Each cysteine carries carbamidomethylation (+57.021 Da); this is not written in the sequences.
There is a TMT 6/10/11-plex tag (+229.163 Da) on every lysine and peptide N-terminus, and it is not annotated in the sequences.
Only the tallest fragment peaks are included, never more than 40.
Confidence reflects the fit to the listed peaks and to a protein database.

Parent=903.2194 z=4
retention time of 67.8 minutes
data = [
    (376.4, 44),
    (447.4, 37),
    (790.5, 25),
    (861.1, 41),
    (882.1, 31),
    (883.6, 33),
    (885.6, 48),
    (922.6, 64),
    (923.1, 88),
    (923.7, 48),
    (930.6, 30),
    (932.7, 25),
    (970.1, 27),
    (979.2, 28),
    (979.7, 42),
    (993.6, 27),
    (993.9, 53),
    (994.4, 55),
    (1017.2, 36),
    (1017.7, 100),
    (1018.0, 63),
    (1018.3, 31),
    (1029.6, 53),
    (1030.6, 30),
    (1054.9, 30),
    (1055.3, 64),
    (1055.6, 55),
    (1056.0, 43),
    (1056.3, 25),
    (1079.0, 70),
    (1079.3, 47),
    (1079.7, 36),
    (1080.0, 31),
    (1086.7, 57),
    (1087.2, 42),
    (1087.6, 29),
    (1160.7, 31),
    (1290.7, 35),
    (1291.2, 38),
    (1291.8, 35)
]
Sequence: not identified
Observed mass: 3608.848 Da

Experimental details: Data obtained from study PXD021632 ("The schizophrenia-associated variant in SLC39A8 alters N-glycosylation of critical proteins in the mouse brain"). The sample originates from Mus musculus. Recorded for this sample: material: cerebral cortex; time: adult; extract: N-glycopeptides (HILIC and multi-lectin enrichment, PNGase F deglycosylated); fraction: 14. Cleavage enzyme: trypsin. Precursors were fragmented using CID; instrument: Orbitrap Fusion Lumos. MS2 resolution: low (0.5 m/z tolerance).